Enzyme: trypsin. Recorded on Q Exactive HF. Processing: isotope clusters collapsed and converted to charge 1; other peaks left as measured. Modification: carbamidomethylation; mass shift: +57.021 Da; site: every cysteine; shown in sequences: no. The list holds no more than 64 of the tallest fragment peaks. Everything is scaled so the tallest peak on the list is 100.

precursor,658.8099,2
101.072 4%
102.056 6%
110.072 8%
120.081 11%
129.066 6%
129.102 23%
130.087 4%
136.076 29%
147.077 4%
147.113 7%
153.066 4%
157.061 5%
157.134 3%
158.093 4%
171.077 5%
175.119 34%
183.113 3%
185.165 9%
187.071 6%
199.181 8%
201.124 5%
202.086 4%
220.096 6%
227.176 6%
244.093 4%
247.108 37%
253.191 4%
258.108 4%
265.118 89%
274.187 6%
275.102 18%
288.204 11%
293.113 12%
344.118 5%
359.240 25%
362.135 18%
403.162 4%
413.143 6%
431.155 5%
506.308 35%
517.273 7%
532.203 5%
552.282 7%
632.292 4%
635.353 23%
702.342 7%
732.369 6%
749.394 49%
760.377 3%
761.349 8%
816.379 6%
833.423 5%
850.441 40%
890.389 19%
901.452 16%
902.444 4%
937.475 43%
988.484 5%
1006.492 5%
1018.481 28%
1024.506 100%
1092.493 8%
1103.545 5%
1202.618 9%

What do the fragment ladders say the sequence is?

The precursor's neutral mass is 1315.605 Da, given m/z 658.8099 and charge 2+.

y ladder (C-terminus first), start = water + proton (19.018):
y1 175.119: +156.101 = R
y2 288.204: +113.085 = L/I
y3 359.240: +71.036 = A
y4 506.308: +147.068 = F
y5 635.353: +129.045 = E
y6 749.394: +114.041 = N
y7 850.441: +101.047 = T
y8 937.475: +87.034 = S
y9 1024.506: +87.031 = S
From the last y ion to the whole peptide (MH+): 292.11 = a gap consistent with E + Y

Combined: [gap 292.11]SSTNEFALR. These steps give only the mass of each gap. Any L could be I.

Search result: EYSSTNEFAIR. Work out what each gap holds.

The gap of 292.11 is EY, calculated 292.106.
Whole peptide: calculated 1315.604 Da, measured 1315.605.

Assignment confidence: confident
Matched peaks: 102.06 -> a1; 120.08 -> immonium F; 136.08 -> immonium Y; 158.09 -> y1-NH3; 175.12 -> y1; 244.09 -> internal NE; 265.12 -> a2; 275.10 -> b2-H2O; 288.20 -> y2; 293.11 -> b2; 359.24 -> y3; 362.14 -> b3-H2O; 506.31 -> y4; 635.35 -> y5; 732.37 -> y6-NH3; 749.39 -> y6; 833.42 -> y7-NH3; 850.44 -> y7; 937.48 -> y8; 1006.49 -> y9-H2O; 1024.51 -> y9